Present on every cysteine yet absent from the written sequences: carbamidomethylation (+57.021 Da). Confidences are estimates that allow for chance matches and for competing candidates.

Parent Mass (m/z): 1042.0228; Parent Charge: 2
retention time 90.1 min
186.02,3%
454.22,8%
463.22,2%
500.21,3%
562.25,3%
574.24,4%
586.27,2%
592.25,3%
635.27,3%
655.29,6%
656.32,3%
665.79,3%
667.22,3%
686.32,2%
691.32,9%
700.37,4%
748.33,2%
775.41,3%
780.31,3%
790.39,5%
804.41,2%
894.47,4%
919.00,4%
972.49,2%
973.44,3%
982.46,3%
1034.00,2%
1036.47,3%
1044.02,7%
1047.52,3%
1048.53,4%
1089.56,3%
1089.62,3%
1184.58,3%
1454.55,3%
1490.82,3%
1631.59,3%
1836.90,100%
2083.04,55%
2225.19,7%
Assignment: FVPLDQMYSLVVVEDNSK
Probability: 0.90
Chemical formula: C94H147N21O30S; Monoisotopic mass: 2082.0343 Da; Error: -1.6 ppm; Explained intensity: 48%; Bond coverage: 7 of 17; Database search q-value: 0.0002; Residues the ladder does not order: F1-V2, P3-Q6, M7-Y8, S9-V11, D15-K18
Fragment assignments: 1836.90 is y16+ | 691.32 is y6+ | 454.22 is internal PLDQ | 790.39 is y7+ | 700.37 is b6+ | 574.24 is y5-H2O+ | 1089.56 is y10+ | 592.25 is y5+ | 463.22 is y4+ | 748.33 is internal PLDQMY

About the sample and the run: Whole fluids stacked on NuPAGE gel and in-gel trypsin digested; HPLC fractions digested in solution. nanoLC on Aurora C18 column with 120 min (fluids) or 40 min (fractions) gradient, timsTOF Pro PASEF DDA. Proteolytic enzyme: trypsin. Measured on timsTOF Pro.